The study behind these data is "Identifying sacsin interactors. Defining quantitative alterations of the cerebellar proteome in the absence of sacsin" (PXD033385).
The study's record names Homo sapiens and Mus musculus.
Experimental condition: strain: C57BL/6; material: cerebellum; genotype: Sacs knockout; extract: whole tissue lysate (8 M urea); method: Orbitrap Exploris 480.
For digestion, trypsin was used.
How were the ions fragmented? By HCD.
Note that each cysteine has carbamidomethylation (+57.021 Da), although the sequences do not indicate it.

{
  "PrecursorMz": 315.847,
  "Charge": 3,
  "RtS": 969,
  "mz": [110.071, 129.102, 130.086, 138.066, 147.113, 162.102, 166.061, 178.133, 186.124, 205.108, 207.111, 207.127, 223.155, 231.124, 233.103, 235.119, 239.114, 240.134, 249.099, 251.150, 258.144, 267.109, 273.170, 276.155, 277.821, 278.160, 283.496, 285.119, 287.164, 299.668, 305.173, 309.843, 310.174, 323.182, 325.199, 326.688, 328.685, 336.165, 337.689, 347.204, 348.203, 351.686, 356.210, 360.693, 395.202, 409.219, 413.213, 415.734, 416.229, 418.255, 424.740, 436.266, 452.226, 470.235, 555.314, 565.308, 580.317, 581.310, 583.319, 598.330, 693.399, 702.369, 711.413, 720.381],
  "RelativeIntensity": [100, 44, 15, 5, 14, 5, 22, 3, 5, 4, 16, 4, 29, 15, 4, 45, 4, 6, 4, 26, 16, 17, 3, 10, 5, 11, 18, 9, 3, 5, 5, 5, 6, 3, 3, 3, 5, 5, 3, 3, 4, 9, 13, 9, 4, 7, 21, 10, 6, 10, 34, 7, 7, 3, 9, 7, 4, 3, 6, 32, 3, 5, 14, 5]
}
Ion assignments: y1 = 147.113, y2 = 276.155, y3 = 413.213, y3^2 = 207.111, y5 = 598.330, y5^2 = 299.668, y6 = 711.413, y6^2 = 356.210, y7^2 = 424.740, y7^3 = 283.496, b2 = 235.119, b3 = 348.203, y1-H2O = 129.102, y1-NH3 = 130.086, y2-H2O = 258.144, y3-H2O = 395.202, y5-H2O = 580.317, y6-H2O = 693.399, y6-H2O^2 = 347.204, y7-H2O^2 = 415.734, y7-NH3^2 = 416.229, b6-H2O^2 = 326.688, a2 = 207.127, precursor-H2O^3 = 309.843, precursor-NH3^3 = 310.174, int GK = 186.124, int HL-CO = 223.155, int HE-CO = 239.114, int HE-H2O = 249.099, int HL = 251.150, int HE = 267.109, int GKH = 323.182, int HLGK = 436.266, int GKHE = 452.226, imm(H) = 110.071
Sequence: PHLGKHEK - 99%
Modified residues: none
Formula: C42H68N14O11
Calculated monoisotopic mass: 944.5192 Da
Share of listed intensity explained: 74%
Bond coverage: 6 of 7
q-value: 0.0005
Peptide ends: one end was not made by the enzyme
Order not fixed by the main ion series: G4-K5